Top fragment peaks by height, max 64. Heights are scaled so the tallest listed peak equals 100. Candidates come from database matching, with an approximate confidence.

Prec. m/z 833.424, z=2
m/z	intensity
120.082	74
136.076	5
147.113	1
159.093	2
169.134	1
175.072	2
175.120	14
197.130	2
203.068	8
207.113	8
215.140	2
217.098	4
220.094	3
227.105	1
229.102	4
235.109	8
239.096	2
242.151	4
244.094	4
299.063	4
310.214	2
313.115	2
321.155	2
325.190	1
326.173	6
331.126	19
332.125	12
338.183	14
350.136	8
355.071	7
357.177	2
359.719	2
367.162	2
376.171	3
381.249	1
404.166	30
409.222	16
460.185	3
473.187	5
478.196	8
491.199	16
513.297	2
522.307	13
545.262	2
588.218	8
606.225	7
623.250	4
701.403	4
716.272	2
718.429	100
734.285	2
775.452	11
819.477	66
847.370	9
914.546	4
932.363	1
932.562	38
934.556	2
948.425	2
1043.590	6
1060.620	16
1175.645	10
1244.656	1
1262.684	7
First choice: C[Pyro-carbamidomethyl]IFSDQLTPVLAYR
ID confidence: 60%
Runners-up: none
Precursor neutral mass: 1664.833 Da
Fragment annotation:
120.082: imm(F)
136.076: imm(Y)
169.134: PV-CO internal
175.072: SD-CO internal
175.120: y1
197.130: PV internal
203.068: SD internal
207.113: FS-CO internal
215.140: LT internal
217.098: FS-H2O internal
229.102: a2
235.109: FS internal
242.151: QL internal
244.094: DQ internal
310.214: PVL internal
313.115: SDQ-H2O internal
321.155: y2-NH3
331.126: SDQ internal
332.125: FSD-H2O internal
338.183: y2
350.136: FSD internal
357.177: DQL internal
376.171: a3
381.249: PVLA internal
404.166: b3
409.222: y3
473.187: b4-H2O
478.196: FSDQ internal
491.199: b4
522.307: y4
588.218: b5-H2O
606.225: b5
701.403: y6-NH3
716.272: b6-H2O
718.429: y6
734.285: b6
819.477: y7
847.370: b7
914.546: y8-H2O
932.562: y8
948.425: b8
1043.590: y9-NH3
1060.620: y9
1175.645: y10
1262.684: y11

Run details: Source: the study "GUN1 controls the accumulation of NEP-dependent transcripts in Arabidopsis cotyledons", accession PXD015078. The sample comes from Arabidopsis thaliana. Sample conditions: strain: Col-0; genotype: wild type; material: seedlings (cotyledons); treatment: lincomycin; time: 6 days after sowing; extract: soluble protein fraction. Protease used: trypsin. The peptides were measured on Q Exactive.